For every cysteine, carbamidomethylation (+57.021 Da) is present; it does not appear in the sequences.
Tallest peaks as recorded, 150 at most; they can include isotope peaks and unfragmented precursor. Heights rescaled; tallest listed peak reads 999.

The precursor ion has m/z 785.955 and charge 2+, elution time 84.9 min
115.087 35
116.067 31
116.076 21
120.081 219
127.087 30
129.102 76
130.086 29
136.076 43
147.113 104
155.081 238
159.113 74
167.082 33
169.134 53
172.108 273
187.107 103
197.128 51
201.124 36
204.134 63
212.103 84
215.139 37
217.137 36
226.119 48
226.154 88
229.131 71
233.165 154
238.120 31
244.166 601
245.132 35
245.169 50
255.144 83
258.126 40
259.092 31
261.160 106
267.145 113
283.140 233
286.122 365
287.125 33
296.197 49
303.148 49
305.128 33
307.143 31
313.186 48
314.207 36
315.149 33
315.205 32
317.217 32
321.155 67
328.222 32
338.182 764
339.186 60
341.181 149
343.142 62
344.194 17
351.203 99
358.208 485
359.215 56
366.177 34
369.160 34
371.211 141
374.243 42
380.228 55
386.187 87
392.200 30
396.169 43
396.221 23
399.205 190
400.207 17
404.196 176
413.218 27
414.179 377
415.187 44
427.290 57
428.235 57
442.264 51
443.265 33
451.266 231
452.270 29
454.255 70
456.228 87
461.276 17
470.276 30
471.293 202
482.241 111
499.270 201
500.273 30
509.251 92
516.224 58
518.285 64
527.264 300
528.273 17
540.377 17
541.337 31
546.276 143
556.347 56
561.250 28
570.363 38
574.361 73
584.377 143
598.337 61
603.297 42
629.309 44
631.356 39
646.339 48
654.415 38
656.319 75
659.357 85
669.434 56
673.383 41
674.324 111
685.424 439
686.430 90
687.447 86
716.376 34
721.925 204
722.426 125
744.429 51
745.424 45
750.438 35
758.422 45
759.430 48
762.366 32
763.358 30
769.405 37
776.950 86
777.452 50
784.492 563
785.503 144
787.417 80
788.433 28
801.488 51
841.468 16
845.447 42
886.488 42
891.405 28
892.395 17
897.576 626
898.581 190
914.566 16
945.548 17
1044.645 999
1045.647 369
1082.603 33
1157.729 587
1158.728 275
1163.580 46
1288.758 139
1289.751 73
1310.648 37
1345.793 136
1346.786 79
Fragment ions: 147.11 y_1 | 244.17 y_2 | 358.21 y_3 | 471.29 y_4 | 584.38 y_5 | 685.42 y_6 | 897.58 y_8 | 1044.65 y_9 | 1157.73 y_10 | 1288.76 y_11 | 1345.79 y_12 | 721.93 y_13++ | 750.44 y_14++ | 226.12 b_3 | 283.14 b_4 | 414.18 b_5 | 527.26 b_6 | 886.49 b_9 | 129.10 y_1-H2O | 130.09 y_1-NH3 | 226.15 y_2-H2O | 341.18 y_3-NH3 | 570.36 y_10-H2O++ | 396.17 b_5-H2O | 509.25 b_6-H2O | 656.32 b_7-H2O | 769.41 b_8-H2O | 1082.60 b_11-H2O | 255.14 a_4 | 386.19 a_5 | 499.27 a_6 | 776.95 prec-H2O++ | 127.09 int GP-CO | 155.08 int GP | 197.13 int TL-H2O | 201.12 int VT | 212.10 int NP | 215.14 int TL | 217.14 int ML-CO | 233.17 int LF-CO | 245.13 int ML | 261.16 int LF | 286.12 int PGM | 296.20 int LVT-H2O | 314.21 int LVT | 328.22 int TLL | 343.14 int GPGM | 374.24 int LFL | 392.20 int MLF | 399.21 int PGML | 427.29 int LVTL | 442.26 int TLLN | 461.28 int FLVT | 546.28 int PGMLF | 659.36 int PGMLFL | 120.08 Imm-F | 245.17 y_2 isotope | 287.13 int PGM isotope | 359.22 y_3 isotope | 400.21 int PGML isotope | 415.19 b_5 isotope | 500.27 a_6 isotope | 686.43 y_6 isotope | 722.43 y_13++ isotope | 777.45 prec-H2O++ isotope | 898.58 y_8 isotope | 1045.65 y_9 isotope | 1158.73 y_10 isotope | 1289.75 y_11 isotope | 1346.79 y_12 isotope
Sequence: AGPGMLFLVTLLNPK - 0.99
Elemental formula: C74H123N17O18S; Calculated mass: 1569.8953 Da; Matched intensity: 65%; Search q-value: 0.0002; Protein's organism: Psylliodes chrysocephalus; Precursor neutral mass: 1569.895 Da; Residues the ladder does not order: L8-V9

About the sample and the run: Species: Psylliodes chrysocephalus. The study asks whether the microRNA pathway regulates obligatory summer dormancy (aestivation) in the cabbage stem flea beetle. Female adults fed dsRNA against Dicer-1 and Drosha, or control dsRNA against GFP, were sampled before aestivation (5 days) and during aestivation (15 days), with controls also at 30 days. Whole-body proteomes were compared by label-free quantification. Conditions of this sample: material: whole body, adult females (pool of 4). Protease used: trypsin. The instrument in this experiment was Q Exactive; ions were fragmented by HCD.